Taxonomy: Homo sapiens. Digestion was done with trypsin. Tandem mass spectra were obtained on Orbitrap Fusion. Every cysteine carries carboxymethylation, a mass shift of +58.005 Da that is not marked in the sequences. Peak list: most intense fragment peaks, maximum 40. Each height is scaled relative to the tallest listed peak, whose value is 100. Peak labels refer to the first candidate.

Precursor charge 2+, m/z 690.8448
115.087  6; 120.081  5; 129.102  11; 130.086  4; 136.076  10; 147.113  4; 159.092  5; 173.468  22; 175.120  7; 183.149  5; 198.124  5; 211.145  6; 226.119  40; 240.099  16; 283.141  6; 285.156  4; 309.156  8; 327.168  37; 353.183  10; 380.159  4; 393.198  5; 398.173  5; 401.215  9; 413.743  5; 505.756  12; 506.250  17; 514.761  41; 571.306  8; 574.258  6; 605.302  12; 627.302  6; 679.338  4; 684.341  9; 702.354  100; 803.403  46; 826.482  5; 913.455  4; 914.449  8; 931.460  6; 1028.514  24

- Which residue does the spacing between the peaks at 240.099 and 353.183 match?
  The gap equals 113.084 and corresponds to leucine or isoleucine (L/I), which has a residue mass of 113.084.

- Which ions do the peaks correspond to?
  702.35 is y6; 803.40 is y7; 514.76 is y9^2; 226.12 is int. PQ; 327.17 is int. PQT; 1028.51 is y9; 506.25 is y9-NH3^2; 240.10 is b2; 505.76 is y9-H2O^2; 605.30 is y5; 129.10 is y1-H2O; 353.18 is b3; 684.34 is y6-H2O; 309.16 is int. PQT-H2O; 571.31 is y10^2; 211.15 is int. LP; 931.46 is y8; 393.20 is y7-H2O^2; 183.15 is int. LP-CO; 198.12 is int. PQ-CO; 913.46 is y8-H2O; 147.11 is y1; 130.09 is y1-NH3; 679.34 is b6

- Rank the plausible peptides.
  [-17.0265]-QQLPQTPPSCLK
Estimated confidence: 99%

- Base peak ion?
  Ion: y6. m/z: 702.354. Corresponds to the last 6 residues (PPSCLK), charge 1+.

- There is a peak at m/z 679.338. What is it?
  The peak at m/z 679.338 is assigned to b6, which represents the first 6 residues (QQLPQT), charge 1+.

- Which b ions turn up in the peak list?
  b2, b3 and b6.